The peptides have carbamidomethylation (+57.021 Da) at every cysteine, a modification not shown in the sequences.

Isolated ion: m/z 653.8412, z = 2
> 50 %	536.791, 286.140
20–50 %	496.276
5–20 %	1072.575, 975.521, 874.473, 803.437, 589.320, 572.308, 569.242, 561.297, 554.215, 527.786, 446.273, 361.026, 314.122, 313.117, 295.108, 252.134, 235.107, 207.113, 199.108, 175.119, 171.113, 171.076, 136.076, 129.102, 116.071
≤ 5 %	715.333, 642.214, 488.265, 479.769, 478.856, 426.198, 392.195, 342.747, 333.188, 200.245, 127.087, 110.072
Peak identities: 175.12 -> y1 +R, 333.19 -> y3 +AS, 446.27 -> y4 +L, 561.30 -> y5 +D, 803.44 -> y6 +K[GG], 874.47 -> y7 +A, 975.52 -> y8 +T, 488.27 -> y8^2, 1072.58 -> y9 +P, 536.79 -> y9^2, 572.31 -> y10^2 +A, 235.11 -> b2 +YA, 527.79 -> y9-18^2, 207.11 -> a2, 171.11 -> internal-PT-28, 199.11 -> internal-PT, 136.08 -> imm(Y)
Potential peptides:
1) YAPTAK[GG]DLASR (prob. 99%)
Formula: C56H91N17O19
Calculated monoisotopic mass: 1305.6677 Da
Precursor error: +0.1 ppm
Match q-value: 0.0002

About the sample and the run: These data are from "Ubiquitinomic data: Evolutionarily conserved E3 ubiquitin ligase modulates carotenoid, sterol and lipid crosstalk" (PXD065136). The sample analysed here came from Phaffia rhodozyma. Conditions of this sample: strain: CBS 6938; genotype: wild type; material: cells; time: 12 h culture; extract: K-ε-GG ubiquitin remnant peptide enrichment. Proteolytic enzyme: trypsin. Instrument and fragmentation method: Q Exactive HF-X, HCD.